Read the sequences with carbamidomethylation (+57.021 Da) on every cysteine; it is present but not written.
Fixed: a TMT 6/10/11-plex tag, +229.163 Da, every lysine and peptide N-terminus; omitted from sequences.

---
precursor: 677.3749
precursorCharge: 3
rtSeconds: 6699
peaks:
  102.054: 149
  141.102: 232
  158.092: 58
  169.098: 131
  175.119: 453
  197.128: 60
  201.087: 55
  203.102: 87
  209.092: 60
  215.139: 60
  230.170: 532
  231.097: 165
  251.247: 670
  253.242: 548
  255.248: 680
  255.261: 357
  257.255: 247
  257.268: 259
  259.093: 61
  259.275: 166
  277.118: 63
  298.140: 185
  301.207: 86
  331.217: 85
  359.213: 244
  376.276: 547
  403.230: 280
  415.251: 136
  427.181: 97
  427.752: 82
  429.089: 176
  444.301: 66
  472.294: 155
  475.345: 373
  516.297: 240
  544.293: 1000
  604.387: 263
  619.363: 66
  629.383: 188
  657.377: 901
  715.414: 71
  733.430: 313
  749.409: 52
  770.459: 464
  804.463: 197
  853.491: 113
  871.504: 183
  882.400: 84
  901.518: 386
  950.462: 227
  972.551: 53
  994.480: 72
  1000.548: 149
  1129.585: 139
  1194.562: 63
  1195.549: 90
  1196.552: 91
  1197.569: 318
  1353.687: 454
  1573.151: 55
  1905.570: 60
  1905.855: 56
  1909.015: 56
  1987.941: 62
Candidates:
* ANEILTEEPAEEVK, confident
Modifications: only the fixed ones
Calculated mass: 2029.0985 Da
Precursor mass error: +2.2 ppm
Bond coverage: 13 of 13
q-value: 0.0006
Protein: Thioredoxin domain-containing protein 5 (A0A3Q2FDT6)
Species: Cyprinodon variegatus
Order taken from the database: none
Fragment matches:
- E immonium, 102.054
- intact tag, 230.170
- EPA internal, 298.140
- b1, 301.207
- y1, 376.276
- b2, 415.251
- EEPA internal, 427.181
- y2, 475.345
- a3, 516.297
- b3, 544.293
- y3, 604.387
- a4, 629.383
- b4, 657.377
- y4-H2O, 715.414
- y4, 733.430
- b5, 770.459
- y5, 804.463
- b6-H2O, 853.491
- b6, 871.504
- y6, 901.518
- a7, 972.551
- b7, 1000.548
- b8, 1129.585

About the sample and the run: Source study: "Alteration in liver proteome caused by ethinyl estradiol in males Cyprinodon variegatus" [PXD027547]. Organism of origin: Cyprinodon variegatus. The sample: run type: fraction series; material: liver; sex: male; TMT mix: 5 ethinyl estradiol 100 ng/L pools and 5 solvent control (DMSO) pools; time: 7 days exposure. The protease used was trypsin. Instrument: LTQ Orbitrap Elite.